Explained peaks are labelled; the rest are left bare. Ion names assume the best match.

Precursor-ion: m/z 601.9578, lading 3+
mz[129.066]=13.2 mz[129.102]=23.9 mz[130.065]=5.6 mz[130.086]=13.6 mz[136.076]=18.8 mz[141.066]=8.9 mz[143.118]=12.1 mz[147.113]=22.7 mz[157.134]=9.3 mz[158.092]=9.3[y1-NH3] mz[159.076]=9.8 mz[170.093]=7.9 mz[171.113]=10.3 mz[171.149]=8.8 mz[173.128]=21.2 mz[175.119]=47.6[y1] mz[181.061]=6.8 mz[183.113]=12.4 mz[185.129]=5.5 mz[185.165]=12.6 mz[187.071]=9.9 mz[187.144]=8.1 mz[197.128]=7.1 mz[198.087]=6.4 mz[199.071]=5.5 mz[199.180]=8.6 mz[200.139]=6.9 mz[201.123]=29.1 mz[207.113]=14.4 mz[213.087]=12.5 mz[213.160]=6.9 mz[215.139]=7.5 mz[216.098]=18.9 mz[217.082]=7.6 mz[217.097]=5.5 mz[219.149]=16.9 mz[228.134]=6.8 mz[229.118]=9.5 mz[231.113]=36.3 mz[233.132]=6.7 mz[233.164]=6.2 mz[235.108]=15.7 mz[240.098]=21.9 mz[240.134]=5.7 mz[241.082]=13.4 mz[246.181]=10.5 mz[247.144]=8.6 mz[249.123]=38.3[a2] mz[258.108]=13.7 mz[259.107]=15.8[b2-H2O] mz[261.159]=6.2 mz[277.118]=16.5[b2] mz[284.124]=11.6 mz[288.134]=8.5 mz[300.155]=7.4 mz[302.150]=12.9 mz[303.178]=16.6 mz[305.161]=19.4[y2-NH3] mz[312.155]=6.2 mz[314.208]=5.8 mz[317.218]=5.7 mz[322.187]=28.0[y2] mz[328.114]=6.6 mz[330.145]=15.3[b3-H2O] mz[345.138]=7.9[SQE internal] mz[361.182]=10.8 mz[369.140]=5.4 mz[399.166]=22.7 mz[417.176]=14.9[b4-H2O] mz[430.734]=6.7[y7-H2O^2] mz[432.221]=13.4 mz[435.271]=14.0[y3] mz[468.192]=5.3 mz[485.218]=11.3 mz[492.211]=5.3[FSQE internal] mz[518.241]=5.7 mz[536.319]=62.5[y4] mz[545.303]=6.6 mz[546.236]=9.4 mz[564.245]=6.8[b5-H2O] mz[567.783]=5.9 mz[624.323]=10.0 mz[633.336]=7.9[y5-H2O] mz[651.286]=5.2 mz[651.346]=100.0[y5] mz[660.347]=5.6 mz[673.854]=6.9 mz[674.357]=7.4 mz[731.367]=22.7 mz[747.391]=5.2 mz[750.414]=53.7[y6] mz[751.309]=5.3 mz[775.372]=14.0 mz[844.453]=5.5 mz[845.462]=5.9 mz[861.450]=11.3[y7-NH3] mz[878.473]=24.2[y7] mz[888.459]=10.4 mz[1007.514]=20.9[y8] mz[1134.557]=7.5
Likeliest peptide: EFASFSQEQVDTIFR
Confidence: almost certain
Elemental formula: C81H118N20O27
Calculated monoisotopic mass: 1802.8475 Da
Precursor mass error: +2.2 ppm
Matched intensity: 38%
Bonds covered: 9 of 14
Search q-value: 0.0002
Measured neutral mass: 1802.852 Da
Residues the ladder does not order: E1-F2, A3-Q7

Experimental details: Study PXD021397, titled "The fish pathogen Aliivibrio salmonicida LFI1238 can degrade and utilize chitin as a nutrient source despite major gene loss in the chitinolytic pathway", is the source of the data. Taxonomy: Aliivibrio salmonicida LFI1238. Digested with trypsin. MS2 spectra: HCD, acquired on Q Exactive.